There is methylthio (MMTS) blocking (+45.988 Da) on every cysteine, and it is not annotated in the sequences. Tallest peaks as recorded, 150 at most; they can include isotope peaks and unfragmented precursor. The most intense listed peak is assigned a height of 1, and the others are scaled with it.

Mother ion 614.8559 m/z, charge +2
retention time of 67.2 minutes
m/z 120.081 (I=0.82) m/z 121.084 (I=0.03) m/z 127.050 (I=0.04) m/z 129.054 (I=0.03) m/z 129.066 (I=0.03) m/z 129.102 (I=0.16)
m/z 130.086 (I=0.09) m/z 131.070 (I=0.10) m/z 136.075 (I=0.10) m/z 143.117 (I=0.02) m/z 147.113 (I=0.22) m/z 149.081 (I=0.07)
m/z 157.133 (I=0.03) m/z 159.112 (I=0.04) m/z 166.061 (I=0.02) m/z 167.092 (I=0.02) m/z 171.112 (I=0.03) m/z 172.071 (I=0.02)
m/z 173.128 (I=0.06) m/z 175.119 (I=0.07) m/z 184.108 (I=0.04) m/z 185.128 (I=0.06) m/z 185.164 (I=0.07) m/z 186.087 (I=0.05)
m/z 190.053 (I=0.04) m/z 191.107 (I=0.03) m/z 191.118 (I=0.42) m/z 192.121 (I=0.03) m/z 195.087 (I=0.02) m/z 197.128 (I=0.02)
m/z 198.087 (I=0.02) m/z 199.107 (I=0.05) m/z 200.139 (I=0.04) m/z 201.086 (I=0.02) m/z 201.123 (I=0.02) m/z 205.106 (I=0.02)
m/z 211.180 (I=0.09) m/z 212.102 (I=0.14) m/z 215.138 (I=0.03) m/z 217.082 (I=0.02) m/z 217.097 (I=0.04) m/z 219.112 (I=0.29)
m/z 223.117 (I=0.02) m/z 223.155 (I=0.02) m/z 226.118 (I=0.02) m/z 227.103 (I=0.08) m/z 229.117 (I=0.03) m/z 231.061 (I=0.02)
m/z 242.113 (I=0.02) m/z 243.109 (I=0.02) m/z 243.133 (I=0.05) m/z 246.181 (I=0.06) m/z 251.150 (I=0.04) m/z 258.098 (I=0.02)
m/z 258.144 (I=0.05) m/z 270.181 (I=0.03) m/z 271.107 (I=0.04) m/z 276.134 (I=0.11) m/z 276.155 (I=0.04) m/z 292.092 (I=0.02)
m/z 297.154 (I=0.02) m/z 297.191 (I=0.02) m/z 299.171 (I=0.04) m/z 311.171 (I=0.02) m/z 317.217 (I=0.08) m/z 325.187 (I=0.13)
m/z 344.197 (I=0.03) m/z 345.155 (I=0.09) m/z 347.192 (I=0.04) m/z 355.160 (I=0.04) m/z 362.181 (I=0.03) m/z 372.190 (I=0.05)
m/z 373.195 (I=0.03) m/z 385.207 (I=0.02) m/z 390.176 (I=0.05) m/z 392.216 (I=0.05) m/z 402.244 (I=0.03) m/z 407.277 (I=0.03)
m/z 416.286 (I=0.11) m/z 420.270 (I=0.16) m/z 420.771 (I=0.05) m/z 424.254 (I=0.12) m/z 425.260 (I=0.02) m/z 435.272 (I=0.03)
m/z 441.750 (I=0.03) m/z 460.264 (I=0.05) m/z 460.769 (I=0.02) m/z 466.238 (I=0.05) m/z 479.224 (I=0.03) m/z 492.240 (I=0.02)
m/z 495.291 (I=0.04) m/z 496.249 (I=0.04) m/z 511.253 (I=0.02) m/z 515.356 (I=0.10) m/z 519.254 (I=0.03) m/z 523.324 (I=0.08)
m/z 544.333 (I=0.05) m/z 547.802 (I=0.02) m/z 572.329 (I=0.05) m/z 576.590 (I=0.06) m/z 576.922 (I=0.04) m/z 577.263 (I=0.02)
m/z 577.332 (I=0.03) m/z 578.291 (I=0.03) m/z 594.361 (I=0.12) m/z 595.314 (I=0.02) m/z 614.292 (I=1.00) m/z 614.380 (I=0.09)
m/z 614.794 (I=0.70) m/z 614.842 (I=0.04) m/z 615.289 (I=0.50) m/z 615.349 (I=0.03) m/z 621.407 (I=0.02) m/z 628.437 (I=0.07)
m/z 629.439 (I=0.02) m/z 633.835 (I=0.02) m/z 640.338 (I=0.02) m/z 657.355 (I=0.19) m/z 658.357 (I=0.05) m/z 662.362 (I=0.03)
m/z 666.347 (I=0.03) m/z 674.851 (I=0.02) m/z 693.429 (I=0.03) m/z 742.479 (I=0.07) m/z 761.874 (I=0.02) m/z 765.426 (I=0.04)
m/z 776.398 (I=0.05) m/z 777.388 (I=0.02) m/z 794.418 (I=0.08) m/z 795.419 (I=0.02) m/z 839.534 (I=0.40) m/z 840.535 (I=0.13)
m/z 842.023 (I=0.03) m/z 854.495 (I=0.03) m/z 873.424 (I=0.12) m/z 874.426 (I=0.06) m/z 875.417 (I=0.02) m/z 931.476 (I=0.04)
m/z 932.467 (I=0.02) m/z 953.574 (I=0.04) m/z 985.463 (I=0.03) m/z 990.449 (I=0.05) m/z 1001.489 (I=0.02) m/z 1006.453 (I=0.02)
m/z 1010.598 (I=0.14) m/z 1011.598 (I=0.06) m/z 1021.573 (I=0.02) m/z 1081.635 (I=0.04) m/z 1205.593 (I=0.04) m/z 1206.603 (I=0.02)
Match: FAGNPNIVVAVK
Reliability: 99%
Mods: none
Chemical formula: C57H93N15O15
Monoisotopic mass: 1227.6976 Da
Precursor mass error: -0.3 ppm
Share of listed intensity explained: 42%
Annotated peaks:
  120.081 immonium F
  121.084 immonium F 13C
  129.066 AG internal
  129.102 y1-H2O
  130.086 y1-NH3
  143.117 VA-CO internal
  147.113 y1
  171.112 VA internal
  172.071 GN internal
  184.108 NP-CO internal
  191.118 a2
  192.121 a2 13C
  212.102 NP internal
  219.112 b2
  243.109 AGN internal
  246.181 y2
  270.181 VVA internal
  276.134 b3
  317.217 y3
  325.187 PNI internal
  362.181 a4
  390.176 b4
  416.286 y4
  420.270 y8^2+
  420.771 y8^2+ 13C
  424.254 PNIV internal
  425.260 PNIV internal 13C
  515.356 y5
  523.324 PNIVV internal
  594.361 PNIVVA internal
  628.437 y6
  629.439 y6 13C
  742.479 y7
  839.534 y8
  840.535 y8 13C
  953.574 y9
  1010.598 y10
  1011.598 y10 13C
  1081.635 y11

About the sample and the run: The sample under study is from Marchantia polymorpha. Proteins were subjected to digestion with trypsin. Fragmentation by HCD; spectra measured on Orbitrap Exploris 480.